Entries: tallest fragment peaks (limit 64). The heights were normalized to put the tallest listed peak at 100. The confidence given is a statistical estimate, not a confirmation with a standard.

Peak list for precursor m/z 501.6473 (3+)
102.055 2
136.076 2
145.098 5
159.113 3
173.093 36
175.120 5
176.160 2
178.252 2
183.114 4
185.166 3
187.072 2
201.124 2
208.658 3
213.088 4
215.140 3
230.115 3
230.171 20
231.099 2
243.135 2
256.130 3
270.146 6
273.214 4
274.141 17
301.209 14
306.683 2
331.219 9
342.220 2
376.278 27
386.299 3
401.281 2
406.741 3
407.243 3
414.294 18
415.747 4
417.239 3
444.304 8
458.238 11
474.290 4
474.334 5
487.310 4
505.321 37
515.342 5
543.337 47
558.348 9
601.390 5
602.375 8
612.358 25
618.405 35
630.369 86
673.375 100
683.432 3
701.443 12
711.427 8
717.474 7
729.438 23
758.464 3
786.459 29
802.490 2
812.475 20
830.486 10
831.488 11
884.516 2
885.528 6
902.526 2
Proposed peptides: {"[TMT6plex]-TINDLVLEK[TMT6plex]": "99%"}
Calculated monoisotopic mass: 1501.9121 Da
Mass error: +5.3 ppm
Matched intensity: 40%
Protein: Elongation factor Ts (tsf, B8FRG4)
Organism: Desulfitobacterium hafniense
Identified fragments:
mz,ion
376.278,y1+
505.321,y2+
618.405,y3+
717.474,y4+
331.219,b1+
444.304,b2+
558.348,b3+
673.375,b4+
786.459,b5+
885.528,b6+
487.310,y2-H2O+
758.464,a5+
102.055,imm. E
230.171,cleaved tag

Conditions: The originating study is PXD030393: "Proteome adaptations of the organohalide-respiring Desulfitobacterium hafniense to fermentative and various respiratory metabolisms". In terms of species, the sample is from Desulfitobacterium hafniense DCB-2. Conditions of this sample: strain: DCB-2; material: cells; extract: OFF-Gel peptide fraction; fraction: 01. Protein digestion was performed with trypsin. The peptide ions were fragmented by HCD; the mass spectrometer was Orbitrap Fusion Lumos.